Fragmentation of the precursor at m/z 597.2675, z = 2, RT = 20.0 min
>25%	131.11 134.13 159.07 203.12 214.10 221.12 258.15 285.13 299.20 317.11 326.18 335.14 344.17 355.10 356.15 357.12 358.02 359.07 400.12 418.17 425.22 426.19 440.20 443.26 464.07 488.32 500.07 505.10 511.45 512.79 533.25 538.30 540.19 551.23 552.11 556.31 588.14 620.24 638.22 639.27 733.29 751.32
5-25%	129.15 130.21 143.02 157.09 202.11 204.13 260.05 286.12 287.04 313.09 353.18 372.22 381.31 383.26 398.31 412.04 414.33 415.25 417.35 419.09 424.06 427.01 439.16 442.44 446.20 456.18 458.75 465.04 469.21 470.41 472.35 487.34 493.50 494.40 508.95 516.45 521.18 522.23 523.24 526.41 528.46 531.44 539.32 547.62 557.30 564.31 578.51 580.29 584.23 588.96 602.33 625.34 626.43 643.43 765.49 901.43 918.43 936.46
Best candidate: SAVNALSSEGGSD 0.99
Mods: none
Elemental formula: C46H76N14O23
Share of listed intensity explained: 39%
Bonds covered: 10 of 12
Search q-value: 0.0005
Species: Ruminiclostridium cellulolyticum
Matched peaks: 134.13 y1 +D, 221.12 y2 +S, 335.14 y4 +GG, 464.07 y5 +E, 551.23 y6 +S, 638.22 y7 +S, 751.32 y8 +L, 936.46 y10 +NA, 159.07 b2 +SA, 258.15 b3 +V, 372.22 b4 +N, 443.26 b5 +A, 556.31 b6 +L, 643.43 b7 +S, 260.05 y3-18, 446.20 y5-18, 733.29 y8-18, 918.43 y10-18, 425.22 b5-18, 426.19 b5-17, 538.30 b6-18, 625.34 b7-18, 131.11 a2, 415.25 a5, 588.14 precursor-18^2, 465.04 y5 13C, 557.30 b6 13C, 639.27 y7 13C

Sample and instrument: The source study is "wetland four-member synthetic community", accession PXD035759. Experimental condition: organism: Ruminiclostridium cellulolyticum + Desulfovibrio vulgaris + Methanospirillum hungatei + Methanosaeta concilii; strain: H10 + Hildenborough + JF-1 + GP6; material: cells (quad-culture cell pellet); medium: modified VM medium with 10 g/L cellulose. The digesting enzyme was trypsin. Fragmentation: HCD; instrument: LTQ Orbitrap Elite. Expect fragment mass errors of up to 0.5 m/z.